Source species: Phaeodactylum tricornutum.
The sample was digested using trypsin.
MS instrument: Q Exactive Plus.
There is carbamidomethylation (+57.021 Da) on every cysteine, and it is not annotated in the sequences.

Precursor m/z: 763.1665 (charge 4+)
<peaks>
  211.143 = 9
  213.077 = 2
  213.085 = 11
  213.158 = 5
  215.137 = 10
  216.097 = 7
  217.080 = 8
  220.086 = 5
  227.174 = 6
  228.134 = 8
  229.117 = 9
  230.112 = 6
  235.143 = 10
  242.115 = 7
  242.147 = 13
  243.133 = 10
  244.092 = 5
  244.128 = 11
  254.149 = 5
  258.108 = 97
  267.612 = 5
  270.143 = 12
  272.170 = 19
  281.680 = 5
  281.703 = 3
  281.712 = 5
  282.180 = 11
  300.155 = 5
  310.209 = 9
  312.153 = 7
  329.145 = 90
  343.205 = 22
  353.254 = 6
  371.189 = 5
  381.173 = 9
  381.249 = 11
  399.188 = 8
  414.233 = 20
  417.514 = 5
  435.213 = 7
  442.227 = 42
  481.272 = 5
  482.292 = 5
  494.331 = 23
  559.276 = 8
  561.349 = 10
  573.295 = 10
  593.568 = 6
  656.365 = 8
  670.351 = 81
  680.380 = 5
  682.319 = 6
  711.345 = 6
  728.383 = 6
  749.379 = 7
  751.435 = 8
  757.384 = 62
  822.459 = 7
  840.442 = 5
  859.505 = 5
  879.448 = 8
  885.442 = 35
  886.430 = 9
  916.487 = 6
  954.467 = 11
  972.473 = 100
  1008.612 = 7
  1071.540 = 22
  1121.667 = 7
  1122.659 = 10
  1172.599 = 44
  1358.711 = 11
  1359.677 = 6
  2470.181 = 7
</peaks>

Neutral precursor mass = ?
A neutral mass of 3048.637 Da follows from (m/z − 1.00728) × 4.

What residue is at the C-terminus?
Arginine, R.

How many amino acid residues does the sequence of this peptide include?
The peptide has 30 residues.

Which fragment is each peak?
272.17 -> y2 +PR | 343.21 -> y3 +A | 573.30 -> y5 +TE | 670.35 -> y6 +P | 757.38 -> y7 +S | 885.44 -> y8 +Q | 972.47 -> y9 +S | 1071.54 -> y10 +V | 1172.60 -> y11 +T | 258.11 -> b3 +DAA | 329.15 -> b4 +A | 442.23 -> b5 +L | 751.44 -> b8 +PLV | 822.46 -> b9 +A | 954.47 -> y9-H2O | 230.11 -> a3 | 414.23 -> a5 | 211.14 -> internal-LP | 213.16 -> internal-LV | 215.14 -> internal-LT | 216.10 -> internal-SQ | 217.08 -> internal-ES | 242.15 -> internal-LQ | 243.13 -> internal-LE | 282.18 -> internal-ALP | 381.25 -> internal-PLVA | 399.19 -> internal-PTEA | 494.33 -> internal-PLVAL

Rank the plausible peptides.
* DAAALPLVALTTLQALESVTVSQSPTEAPR, high, 99%